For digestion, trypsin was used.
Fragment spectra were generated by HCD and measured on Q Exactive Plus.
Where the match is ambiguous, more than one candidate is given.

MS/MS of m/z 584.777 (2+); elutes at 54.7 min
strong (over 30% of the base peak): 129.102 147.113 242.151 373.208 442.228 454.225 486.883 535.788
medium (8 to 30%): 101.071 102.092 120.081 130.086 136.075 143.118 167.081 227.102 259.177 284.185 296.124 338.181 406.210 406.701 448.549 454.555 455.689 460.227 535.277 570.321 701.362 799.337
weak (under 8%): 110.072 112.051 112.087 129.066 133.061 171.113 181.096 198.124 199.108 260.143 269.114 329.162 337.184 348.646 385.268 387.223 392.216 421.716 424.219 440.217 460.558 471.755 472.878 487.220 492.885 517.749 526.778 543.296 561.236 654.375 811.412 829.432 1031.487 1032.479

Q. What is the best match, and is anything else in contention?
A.
1. AGLQMKS[+79.9663]PEK 99%

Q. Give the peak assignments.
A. 147.113 [y1]; 373.208 [y3]; 799.337 [y6]; 129.066 [b2]; 242.151 [b3]; 129.102 [y1-H2O]; 130.086 [y1-NH3]; 442.228 [y4-H3PO4]; 570.321 [y5-H3PO4]; 701.362 [y6-H3PO4]; 829.432 [y7-H3PO4]; 455.689 [y7-NH3++]; 471.755 [y8-H3PO4++]; 101.071 [a2]; 535.788 [precursor-H3PO4++]

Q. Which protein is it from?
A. Pygopus homolog 2 (PYGO2, Q9BRQ0), residues 34 to 43.

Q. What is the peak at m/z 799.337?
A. The annotation at m/z 799.337 is y6, which stands for the last 6 residues (MKSPEK), charge 1+.

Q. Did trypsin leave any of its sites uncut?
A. 1 left uncut: after K6.

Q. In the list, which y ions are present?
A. y1, y3 and y6.